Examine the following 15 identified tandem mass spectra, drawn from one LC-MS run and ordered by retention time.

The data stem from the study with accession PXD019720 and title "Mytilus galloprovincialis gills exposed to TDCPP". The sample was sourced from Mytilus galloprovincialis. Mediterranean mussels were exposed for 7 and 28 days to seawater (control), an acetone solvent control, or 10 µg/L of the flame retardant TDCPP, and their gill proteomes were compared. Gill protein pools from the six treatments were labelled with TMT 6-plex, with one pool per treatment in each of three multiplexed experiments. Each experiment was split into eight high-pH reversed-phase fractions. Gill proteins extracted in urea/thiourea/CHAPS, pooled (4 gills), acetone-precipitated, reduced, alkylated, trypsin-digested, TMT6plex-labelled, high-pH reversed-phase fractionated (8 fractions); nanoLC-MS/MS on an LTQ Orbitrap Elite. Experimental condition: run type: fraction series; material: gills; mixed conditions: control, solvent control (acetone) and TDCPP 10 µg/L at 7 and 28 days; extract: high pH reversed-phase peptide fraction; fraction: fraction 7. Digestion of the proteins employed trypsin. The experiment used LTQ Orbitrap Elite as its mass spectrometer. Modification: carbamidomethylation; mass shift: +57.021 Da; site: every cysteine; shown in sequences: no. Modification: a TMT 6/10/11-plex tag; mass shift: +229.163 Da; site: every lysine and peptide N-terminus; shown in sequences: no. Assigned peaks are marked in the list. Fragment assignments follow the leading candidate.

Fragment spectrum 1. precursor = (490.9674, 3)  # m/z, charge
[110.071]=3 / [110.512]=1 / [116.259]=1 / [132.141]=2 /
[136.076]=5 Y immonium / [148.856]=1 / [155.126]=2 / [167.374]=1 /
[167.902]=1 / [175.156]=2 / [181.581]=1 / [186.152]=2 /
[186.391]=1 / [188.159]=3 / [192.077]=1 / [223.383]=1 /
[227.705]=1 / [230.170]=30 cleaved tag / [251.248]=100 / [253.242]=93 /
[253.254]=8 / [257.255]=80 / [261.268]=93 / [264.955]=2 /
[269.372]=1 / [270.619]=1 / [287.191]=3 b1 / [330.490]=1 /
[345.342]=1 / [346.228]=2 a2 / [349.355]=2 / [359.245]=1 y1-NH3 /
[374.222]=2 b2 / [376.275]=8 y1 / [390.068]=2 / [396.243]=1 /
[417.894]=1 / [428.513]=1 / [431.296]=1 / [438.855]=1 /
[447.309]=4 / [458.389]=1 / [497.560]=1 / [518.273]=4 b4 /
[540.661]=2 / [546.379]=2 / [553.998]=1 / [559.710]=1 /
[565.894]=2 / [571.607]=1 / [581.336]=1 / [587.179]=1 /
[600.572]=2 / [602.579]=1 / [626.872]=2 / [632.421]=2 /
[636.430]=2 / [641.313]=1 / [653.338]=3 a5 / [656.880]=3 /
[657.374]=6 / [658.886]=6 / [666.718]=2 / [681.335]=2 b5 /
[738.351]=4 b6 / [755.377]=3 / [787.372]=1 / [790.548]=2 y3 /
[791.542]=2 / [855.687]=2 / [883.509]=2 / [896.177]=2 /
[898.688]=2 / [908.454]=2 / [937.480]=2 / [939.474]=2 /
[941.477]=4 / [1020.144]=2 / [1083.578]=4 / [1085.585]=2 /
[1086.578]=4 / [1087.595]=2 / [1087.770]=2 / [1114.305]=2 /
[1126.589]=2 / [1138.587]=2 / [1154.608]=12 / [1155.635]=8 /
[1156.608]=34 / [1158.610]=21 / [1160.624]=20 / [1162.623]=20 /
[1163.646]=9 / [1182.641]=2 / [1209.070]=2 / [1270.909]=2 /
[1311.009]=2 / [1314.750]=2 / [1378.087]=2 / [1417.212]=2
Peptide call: GSGSYGKK
How sure: highly likely

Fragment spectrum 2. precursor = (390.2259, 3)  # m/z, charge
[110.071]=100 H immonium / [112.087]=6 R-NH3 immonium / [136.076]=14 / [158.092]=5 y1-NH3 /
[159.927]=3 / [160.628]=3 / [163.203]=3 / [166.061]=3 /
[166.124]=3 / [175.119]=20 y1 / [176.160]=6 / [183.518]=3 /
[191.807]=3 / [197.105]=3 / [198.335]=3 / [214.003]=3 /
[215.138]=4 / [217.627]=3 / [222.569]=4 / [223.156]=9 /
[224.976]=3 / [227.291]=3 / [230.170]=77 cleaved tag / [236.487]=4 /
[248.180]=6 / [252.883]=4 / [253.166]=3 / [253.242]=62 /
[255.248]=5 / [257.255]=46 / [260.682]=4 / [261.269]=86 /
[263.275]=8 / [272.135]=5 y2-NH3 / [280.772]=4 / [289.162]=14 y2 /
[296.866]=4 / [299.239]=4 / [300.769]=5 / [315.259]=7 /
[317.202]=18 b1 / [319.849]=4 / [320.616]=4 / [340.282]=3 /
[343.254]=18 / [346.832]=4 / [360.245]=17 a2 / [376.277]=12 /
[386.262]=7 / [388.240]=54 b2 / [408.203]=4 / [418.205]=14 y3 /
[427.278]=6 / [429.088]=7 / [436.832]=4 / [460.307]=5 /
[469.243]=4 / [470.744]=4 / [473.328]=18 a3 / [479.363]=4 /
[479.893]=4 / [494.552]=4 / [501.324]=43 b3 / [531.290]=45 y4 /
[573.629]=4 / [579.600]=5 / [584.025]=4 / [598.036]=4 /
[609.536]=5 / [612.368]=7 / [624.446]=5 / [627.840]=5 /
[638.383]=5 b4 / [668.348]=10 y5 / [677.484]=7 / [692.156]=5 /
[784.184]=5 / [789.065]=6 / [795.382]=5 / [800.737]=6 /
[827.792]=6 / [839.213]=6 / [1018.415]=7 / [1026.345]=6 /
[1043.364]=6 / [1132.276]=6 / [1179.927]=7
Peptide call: SALHLENR
How sure: almost certain

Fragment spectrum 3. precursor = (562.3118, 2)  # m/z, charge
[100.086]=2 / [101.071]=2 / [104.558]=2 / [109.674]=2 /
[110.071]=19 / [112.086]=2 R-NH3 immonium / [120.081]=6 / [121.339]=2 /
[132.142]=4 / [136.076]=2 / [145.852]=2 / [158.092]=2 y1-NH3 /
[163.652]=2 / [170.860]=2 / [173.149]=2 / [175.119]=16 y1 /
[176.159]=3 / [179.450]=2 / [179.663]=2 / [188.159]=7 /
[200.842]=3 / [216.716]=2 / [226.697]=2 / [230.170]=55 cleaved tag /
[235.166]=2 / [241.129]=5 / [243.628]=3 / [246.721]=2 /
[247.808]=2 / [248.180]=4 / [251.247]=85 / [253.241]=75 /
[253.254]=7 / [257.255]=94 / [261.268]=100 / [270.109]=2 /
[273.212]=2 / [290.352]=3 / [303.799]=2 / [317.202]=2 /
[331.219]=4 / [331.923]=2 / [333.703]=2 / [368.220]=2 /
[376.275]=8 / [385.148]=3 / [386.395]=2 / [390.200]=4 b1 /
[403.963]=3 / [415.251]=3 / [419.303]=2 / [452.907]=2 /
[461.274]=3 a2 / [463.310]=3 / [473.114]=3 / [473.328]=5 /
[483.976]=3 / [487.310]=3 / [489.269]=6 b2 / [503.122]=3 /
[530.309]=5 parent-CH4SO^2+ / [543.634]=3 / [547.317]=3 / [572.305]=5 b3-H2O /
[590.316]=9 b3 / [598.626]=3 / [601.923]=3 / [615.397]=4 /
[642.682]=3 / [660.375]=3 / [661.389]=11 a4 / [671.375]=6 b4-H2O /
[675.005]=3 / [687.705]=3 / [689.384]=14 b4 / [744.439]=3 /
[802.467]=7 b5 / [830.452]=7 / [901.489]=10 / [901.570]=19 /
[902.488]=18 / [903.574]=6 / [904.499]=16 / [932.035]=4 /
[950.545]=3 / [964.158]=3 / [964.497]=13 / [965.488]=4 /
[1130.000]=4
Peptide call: CVTVLM[+15.9949]R
How sure: highly likely

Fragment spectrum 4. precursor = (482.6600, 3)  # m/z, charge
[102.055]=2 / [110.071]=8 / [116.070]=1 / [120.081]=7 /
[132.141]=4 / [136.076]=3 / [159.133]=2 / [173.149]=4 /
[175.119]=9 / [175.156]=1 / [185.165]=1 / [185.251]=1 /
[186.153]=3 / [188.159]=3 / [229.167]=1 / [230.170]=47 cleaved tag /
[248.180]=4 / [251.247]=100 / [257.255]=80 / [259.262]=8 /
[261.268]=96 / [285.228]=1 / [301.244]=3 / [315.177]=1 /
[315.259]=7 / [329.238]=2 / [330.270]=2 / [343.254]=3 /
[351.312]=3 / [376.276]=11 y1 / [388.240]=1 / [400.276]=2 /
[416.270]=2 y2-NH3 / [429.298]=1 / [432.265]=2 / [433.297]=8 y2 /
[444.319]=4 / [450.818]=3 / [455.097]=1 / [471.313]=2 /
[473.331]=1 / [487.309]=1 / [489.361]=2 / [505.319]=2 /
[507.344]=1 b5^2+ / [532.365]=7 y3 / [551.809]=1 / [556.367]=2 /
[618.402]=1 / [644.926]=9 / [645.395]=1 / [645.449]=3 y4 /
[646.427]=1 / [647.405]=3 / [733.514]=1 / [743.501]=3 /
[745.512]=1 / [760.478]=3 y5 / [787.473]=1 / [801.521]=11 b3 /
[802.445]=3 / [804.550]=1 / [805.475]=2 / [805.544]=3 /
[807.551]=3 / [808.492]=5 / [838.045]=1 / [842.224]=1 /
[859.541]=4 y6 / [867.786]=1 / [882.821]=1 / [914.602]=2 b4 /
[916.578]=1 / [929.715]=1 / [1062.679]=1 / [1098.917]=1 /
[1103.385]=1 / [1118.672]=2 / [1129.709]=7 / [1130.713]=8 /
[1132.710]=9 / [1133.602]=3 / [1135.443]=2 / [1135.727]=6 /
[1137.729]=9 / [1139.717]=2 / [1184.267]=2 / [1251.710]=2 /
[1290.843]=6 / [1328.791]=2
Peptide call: KVDIVGK
How sure: highly likely

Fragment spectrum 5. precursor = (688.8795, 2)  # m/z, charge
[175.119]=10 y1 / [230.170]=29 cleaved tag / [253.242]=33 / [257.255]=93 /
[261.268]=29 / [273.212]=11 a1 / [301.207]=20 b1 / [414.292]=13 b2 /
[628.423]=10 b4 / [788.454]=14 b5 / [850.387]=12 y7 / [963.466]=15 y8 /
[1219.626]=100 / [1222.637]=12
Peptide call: AILTCVSNNR
How sure: almost certain

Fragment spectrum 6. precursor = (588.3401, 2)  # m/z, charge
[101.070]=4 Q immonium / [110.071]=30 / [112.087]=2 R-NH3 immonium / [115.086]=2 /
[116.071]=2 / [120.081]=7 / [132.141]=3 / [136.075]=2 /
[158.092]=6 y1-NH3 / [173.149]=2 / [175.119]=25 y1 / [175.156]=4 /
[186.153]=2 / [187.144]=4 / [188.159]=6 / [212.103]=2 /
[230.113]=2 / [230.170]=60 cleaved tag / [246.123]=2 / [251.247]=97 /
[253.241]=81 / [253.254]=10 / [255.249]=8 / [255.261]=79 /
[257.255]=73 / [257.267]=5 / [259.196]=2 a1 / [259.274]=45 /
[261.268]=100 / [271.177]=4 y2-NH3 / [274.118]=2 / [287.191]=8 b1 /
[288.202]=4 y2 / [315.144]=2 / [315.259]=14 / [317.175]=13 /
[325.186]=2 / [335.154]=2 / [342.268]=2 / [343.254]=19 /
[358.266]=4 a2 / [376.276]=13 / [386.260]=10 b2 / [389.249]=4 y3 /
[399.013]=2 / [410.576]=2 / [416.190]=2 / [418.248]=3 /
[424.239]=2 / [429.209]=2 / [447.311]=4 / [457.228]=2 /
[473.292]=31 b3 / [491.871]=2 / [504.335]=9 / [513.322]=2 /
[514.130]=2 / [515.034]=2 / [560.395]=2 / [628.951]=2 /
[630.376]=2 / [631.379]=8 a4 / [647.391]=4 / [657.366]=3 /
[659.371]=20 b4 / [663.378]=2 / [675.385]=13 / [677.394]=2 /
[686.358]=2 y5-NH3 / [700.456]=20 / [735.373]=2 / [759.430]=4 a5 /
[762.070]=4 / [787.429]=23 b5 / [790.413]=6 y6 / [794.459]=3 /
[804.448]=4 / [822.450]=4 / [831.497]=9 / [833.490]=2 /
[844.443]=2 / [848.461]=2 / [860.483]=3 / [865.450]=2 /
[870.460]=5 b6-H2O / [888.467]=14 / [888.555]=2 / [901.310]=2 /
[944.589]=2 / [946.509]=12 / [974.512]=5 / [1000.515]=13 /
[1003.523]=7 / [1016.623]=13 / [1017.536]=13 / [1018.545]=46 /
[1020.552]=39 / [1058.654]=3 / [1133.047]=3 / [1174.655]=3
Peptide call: GVSWQTIR
How sure: highly likely

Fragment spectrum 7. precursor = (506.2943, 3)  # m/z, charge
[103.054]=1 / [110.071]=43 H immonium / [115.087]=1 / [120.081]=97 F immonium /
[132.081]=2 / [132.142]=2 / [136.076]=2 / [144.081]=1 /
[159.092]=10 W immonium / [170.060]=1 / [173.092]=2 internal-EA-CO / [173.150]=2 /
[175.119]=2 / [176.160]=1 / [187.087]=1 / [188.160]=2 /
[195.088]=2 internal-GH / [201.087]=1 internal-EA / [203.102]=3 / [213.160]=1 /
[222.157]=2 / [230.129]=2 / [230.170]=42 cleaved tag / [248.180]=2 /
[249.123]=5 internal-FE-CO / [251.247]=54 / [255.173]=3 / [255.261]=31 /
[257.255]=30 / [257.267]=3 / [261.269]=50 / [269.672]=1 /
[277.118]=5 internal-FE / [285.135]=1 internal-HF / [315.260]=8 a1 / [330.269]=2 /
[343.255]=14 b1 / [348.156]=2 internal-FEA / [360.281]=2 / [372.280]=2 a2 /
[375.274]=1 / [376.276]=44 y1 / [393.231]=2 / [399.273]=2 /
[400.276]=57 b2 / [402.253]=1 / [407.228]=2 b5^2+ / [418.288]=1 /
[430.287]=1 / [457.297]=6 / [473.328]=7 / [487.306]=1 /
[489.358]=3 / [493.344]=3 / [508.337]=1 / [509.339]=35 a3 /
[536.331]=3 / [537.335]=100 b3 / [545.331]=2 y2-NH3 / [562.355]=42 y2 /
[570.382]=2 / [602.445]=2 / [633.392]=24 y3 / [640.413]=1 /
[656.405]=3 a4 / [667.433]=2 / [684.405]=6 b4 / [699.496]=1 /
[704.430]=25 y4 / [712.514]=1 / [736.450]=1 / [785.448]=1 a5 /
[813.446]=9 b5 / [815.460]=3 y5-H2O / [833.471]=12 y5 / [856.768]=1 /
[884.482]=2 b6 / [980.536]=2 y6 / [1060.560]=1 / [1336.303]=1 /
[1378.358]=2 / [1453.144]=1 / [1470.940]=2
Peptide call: IGHFEAAWK
How sure: almost certain

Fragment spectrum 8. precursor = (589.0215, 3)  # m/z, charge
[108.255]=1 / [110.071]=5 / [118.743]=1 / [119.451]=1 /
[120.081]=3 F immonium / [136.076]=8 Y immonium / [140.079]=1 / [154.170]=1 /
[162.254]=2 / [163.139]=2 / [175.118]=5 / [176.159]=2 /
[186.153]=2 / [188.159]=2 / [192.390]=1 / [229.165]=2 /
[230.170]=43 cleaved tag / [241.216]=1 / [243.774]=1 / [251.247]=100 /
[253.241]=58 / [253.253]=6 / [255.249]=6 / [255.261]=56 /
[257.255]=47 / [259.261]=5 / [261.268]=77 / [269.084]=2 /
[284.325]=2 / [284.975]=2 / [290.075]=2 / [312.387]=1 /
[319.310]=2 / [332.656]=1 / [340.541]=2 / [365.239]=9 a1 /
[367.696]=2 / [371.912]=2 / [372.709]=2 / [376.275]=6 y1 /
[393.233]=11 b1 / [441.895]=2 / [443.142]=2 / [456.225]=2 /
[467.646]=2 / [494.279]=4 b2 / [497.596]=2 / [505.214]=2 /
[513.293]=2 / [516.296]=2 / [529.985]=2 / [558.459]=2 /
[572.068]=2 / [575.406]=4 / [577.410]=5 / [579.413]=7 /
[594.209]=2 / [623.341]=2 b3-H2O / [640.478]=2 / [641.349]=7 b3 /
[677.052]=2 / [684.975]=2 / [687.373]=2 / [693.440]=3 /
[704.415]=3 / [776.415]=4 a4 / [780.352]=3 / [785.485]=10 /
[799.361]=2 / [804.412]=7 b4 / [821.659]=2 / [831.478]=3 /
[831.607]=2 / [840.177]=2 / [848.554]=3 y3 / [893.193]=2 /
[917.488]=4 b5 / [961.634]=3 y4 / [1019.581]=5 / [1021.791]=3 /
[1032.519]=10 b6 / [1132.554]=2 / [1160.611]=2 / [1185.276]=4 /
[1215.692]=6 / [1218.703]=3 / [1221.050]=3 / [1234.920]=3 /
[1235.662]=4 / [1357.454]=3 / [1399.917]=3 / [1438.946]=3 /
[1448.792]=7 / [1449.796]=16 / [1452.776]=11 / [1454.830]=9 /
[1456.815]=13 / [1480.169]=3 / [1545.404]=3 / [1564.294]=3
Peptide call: YTFYLDKK
How sure: highly likely

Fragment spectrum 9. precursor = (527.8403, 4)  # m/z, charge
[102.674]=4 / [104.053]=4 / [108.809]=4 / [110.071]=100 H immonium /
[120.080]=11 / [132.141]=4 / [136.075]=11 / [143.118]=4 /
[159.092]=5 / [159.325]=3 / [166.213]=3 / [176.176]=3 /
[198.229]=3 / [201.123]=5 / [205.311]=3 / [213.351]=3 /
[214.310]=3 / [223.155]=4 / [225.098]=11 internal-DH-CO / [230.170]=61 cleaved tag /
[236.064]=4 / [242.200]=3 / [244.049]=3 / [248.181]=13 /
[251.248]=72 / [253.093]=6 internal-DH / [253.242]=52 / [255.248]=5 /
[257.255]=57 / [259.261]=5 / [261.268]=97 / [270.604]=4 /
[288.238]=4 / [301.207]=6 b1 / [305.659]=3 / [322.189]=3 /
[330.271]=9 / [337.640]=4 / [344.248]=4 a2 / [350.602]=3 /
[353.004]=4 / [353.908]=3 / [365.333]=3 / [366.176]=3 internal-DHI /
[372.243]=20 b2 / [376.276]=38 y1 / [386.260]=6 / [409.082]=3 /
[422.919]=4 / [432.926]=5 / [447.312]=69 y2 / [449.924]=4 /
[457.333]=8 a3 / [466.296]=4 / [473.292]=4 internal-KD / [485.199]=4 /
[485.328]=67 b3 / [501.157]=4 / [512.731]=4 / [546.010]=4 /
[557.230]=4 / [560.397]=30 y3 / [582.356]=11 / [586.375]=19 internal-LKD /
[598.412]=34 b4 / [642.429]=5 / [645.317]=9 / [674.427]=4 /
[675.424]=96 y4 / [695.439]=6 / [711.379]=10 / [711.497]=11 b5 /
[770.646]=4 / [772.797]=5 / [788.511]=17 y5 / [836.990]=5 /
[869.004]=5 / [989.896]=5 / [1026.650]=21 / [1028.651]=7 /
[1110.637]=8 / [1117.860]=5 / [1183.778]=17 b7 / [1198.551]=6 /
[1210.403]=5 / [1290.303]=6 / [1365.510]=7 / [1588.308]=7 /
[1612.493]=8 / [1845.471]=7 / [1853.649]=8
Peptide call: AALILKDHIDIAK
How sure: almost certain

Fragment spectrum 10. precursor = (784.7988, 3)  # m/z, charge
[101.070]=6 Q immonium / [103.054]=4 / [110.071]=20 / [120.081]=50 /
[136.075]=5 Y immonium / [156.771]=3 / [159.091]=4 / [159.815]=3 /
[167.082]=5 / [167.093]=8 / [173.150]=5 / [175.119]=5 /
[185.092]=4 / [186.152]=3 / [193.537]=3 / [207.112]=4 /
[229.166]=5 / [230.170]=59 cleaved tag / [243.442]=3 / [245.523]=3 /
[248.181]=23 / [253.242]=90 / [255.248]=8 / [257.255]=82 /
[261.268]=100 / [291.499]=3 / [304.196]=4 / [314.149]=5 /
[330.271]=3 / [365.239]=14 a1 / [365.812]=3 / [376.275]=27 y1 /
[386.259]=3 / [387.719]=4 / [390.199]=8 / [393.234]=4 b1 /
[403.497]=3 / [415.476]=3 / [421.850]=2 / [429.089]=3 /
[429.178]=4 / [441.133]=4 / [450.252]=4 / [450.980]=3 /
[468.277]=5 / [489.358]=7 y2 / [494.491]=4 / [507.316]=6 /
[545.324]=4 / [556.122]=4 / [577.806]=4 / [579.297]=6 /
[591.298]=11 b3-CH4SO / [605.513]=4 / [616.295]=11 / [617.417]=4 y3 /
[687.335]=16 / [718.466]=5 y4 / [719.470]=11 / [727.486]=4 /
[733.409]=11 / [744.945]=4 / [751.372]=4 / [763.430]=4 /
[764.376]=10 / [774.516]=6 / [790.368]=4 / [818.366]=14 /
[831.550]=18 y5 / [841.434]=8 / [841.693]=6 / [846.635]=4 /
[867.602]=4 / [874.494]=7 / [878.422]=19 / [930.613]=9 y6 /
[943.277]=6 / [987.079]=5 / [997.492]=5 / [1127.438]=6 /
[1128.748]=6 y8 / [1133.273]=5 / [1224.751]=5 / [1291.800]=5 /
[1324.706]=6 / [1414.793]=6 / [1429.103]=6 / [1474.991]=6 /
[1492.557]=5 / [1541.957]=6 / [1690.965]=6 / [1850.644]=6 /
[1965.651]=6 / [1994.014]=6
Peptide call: YM[+15.9949]DKPDVVVLTQLK
How sure: highly likely

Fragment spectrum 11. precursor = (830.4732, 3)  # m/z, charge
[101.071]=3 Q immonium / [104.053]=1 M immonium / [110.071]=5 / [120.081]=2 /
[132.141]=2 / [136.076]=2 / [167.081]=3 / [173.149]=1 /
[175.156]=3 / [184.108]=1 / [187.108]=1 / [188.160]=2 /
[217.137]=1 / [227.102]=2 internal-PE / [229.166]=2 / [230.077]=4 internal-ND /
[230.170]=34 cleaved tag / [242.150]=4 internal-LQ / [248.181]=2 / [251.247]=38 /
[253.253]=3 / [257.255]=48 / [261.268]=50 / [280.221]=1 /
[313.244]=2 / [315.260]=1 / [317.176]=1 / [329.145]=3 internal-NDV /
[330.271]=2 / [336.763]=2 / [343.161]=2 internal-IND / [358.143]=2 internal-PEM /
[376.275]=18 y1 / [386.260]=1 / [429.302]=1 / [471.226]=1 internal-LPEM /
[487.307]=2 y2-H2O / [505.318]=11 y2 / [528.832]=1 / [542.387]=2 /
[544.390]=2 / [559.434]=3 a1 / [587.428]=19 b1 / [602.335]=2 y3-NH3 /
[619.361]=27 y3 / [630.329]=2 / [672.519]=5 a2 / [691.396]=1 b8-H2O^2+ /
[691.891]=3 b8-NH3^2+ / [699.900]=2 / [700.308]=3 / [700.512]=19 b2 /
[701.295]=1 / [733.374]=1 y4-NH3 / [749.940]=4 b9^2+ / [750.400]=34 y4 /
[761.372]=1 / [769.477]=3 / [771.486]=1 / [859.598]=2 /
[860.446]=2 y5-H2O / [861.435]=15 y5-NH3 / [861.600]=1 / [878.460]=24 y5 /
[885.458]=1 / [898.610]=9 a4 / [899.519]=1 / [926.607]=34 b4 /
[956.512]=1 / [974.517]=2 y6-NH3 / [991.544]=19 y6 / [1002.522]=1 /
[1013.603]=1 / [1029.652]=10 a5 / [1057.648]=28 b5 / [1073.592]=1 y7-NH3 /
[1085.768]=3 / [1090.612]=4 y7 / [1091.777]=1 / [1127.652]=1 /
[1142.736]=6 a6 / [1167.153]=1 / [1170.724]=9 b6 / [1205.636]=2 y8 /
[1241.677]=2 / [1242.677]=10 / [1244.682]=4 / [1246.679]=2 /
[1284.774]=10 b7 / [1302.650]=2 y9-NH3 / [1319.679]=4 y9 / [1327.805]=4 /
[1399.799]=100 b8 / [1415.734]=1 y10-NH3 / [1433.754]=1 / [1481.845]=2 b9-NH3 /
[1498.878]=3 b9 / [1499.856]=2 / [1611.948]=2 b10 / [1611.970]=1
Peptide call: KLPEMINDVLQMNEK
How sure: almost certain

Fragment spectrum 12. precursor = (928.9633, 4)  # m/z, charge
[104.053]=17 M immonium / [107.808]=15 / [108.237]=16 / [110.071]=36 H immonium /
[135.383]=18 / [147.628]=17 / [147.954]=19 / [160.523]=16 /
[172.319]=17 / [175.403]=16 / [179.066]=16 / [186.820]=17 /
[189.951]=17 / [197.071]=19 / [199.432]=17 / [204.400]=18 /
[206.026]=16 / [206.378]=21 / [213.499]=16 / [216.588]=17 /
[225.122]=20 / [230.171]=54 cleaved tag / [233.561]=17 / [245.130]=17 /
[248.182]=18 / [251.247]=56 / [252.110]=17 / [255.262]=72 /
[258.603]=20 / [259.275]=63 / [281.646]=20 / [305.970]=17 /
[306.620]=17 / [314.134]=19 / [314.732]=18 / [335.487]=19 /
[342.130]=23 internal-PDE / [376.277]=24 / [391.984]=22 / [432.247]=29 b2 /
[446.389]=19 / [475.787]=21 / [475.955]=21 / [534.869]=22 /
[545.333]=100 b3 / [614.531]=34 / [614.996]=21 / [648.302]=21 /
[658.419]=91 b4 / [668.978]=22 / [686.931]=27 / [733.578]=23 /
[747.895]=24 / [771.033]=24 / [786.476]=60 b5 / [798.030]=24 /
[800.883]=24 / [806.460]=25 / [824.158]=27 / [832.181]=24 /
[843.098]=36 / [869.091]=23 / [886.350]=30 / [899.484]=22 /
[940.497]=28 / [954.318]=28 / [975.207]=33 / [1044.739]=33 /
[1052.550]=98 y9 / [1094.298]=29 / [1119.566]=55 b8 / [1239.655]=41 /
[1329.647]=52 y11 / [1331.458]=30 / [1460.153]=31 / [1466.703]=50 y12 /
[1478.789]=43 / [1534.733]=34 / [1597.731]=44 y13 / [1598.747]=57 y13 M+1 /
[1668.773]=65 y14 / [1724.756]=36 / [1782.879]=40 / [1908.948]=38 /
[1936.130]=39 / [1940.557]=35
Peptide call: MALIQMDSPDESVTALIAMHNYPLSESNHLR
How sure: highly likely

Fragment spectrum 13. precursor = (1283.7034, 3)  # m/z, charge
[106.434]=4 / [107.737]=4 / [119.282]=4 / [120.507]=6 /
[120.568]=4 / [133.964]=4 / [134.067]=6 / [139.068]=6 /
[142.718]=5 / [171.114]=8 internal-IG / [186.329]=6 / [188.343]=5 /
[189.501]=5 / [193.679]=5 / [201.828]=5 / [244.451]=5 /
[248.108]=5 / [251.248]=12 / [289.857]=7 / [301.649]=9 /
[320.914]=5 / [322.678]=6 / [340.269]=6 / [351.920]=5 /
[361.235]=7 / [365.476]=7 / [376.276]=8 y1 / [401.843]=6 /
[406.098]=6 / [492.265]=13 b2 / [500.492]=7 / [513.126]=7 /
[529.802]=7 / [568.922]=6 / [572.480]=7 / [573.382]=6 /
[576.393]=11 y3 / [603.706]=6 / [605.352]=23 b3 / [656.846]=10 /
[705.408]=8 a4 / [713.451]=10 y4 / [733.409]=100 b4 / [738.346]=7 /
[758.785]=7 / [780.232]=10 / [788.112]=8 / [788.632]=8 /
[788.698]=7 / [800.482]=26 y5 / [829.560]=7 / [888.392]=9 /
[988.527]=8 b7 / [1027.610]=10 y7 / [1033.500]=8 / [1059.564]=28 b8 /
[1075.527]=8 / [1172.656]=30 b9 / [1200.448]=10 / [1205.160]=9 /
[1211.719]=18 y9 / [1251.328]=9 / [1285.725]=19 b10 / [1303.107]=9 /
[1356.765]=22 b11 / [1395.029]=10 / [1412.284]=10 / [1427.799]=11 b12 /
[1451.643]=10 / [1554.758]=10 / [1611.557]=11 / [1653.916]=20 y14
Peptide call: DFIQPASALIAASNAANPTIGDQAAALNLSHTVK
How sure: highly likely

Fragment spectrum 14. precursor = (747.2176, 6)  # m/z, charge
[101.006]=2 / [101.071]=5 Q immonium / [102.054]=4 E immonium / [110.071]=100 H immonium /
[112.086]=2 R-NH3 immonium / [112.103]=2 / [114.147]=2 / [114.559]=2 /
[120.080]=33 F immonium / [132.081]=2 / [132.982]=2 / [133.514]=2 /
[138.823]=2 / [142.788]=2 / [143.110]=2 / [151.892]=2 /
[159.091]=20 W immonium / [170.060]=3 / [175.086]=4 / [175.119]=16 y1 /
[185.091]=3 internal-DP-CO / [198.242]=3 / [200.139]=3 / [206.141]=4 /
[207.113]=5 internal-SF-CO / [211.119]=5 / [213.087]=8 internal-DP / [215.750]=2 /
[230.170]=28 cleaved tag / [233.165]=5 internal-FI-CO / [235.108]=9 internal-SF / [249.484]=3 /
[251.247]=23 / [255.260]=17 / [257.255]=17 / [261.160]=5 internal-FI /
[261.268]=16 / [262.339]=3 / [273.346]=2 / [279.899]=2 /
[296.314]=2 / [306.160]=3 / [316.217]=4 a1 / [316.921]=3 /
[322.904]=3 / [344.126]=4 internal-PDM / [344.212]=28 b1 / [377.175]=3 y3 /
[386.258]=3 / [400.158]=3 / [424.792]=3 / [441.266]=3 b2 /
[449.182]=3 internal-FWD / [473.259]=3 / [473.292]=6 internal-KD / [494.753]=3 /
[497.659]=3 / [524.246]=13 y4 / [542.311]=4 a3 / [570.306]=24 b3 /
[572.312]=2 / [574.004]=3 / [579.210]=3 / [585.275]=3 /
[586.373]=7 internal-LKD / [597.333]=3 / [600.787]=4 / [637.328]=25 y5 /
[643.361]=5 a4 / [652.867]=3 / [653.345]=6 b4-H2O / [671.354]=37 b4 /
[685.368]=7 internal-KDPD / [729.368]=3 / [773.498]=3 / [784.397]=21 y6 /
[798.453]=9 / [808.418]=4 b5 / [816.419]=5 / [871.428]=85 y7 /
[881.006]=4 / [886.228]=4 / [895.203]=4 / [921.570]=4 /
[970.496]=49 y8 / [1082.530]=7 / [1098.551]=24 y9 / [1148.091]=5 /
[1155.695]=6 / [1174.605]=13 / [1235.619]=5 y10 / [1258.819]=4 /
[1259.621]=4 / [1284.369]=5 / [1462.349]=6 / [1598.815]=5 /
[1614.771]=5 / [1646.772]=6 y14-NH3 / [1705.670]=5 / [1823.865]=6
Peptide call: NPETHLKDPDMFWDFITLRPETTHQVSFLFSDR
How sure: highly likely

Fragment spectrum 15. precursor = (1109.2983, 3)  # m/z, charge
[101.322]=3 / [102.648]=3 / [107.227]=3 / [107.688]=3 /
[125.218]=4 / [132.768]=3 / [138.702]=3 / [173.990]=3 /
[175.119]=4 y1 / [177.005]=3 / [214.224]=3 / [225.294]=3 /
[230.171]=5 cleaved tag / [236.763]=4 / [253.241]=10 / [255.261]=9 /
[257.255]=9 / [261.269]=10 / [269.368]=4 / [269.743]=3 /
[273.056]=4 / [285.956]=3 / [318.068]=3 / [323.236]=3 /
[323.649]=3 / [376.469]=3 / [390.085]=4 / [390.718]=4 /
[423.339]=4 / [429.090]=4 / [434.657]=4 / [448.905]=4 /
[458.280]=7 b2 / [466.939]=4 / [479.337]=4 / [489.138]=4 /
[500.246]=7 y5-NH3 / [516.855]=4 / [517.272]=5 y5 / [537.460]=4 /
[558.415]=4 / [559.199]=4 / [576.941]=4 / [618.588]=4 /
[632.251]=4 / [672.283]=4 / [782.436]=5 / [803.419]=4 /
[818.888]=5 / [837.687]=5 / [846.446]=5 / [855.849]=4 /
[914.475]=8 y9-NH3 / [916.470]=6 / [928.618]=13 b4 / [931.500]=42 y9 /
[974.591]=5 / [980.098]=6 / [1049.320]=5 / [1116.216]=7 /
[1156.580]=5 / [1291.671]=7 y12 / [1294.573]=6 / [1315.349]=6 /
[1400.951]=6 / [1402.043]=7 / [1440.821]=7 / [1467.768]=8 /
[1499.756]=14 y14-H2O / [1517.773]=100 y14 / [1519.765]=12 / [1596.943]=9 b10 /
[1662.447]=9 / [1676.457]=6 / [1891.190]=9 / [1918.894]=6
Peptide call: LDLKPVLEETIVPENFVPLGFPTGSR
How sure: highly likely